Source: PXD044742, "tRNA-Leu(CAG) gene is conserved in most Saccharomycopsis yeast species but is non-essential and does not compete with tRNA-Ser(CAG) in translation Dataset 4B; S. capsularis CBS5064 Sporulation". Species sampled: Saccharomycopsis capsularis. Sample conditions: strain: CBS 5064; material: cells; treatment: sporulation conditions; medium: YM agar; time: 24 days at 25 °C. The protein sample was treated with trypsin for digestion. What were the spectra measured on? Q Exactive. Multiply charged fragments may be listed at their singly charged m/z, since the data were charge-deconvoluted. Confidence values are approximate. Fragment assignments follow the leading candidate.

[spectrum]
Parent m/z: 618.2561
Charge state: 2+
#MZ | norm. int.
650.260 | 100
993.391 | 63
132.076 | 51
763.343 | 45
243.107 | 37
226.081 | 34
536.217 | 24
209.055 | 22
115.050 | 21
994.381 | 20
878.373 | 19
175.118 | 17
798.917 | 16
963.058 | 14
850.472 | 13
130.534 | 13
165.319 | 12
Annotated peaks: 175.118 y1+ +R, 536.217 y4+ +SNC(cam), 650.260 y5+ +N, 763.343 y6+ +I, 878.373 y7+ +D, 993.391 y8+ +D, 243.107 b2+ +NQ, 226.081 b2-NH3+
Best match: NQDDINSNC(cam)R
Confidence: confident, 99%
Competing matches: none close
Calculated monoisotopic mass: 1234.4997 Da
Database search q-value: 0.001
Measured neutral mass: 1234.498 Da